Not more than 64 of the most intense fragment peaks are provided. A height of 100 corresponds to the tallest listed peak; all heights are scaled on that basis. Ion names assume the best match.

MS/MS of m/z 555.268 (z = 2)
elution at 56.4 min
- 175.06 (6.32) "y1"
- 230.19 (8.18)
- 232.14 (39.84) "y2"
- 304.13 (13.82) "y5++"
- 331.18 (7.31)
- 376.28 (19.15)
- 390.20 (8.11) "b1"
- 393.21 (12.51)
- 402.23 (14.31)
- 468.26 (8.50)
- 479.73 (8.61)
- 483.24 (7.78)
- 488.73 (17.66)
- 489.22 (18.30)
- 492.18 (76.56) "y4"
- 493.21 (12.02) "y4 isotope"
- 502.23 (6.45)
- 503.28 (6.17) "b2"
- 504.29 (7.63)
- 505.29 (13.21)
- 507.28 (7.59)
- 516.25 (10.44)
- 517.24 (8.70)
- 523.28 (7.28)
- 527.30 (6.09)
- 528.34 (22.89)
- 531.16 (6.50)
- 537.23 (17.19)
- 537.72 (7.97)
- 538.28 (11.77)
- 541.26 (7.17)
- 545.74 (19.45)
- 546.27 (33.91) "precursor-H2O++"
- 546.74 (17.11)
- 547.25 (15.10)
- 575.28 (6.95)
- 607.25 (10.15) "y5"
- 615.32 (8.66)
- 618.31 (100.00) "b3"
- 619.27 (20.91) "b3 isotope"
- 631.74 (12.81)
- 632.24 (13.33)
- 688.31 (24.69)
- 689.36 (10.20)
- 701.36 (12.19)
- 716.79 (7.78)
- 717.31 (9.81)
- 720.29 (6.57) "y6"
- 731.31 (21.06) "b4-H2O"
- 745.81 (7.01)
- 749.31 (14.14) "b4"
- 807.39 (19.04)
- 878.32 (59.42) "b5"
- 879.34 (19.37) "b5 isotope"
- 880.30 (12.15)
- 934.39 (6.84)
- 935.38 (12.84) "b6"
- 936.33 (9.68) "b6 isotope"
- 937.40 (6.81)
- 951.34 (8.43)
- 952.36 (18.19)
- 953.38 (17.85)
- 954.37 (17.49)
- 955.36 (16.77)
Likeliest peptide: [+229.1629]-C[+57.0215]LDMEGR (prob. 98%)
Elemental formula: C41[13C]4H77N12[15N]O15S2
Calculated mass: 1108.5208 Da
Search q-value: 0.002
Residues whose order the peaks leave open: none

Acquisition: The study covers Homo sapiens and Bos taurus. The sample: strain: HEK293T; material: cells. Enzymatic digestion was performed using trypsin. Instrument used: Orbitrap Fusion Lumos. Fragmentation used: CID. Fragment masses are of low resolution, good to about 0.5 m/z.